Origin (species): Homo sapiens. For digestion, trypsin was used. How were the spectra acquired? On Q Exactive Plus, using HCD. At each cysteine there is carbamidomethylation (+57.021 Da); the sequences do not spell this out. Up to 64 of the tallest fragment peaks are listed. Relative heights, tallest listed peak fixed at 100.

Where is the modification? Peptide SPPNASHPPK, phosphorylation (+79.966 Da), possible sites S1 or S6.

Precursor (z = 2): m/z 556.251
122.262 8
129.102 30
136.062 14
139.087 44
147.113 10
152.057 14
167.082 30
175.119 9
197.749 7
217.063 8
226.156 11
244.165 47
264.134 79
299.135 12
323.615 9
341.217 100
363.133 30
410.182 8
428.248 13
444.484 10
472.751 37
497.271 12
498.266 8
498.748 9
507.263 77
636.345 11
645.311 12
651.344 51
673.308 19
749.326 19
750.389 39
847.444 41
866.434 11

The site is S1, that is, S[+79.9663]PPNASHPPK. Localization to S1 is in line with y9++ at 472.751, y7+ at 750.389 and y8+ at 847.444; localization to S6 is not.

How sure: very high, 99%
Labelled peaks: y1-H2O+ 129.102, y1+ 147.113, b2-H3PO4+ 167.082, y2-H2O+ 226.156, y2+ 244.165, b3-H3PO4+ 264.134, y3+ 341.217, y9++ 472.751, p-H3PO4++ 507.263, y6+ 636.345, b7-H3PO4+ 673.308, y7+ 750.389, y8+ 847.444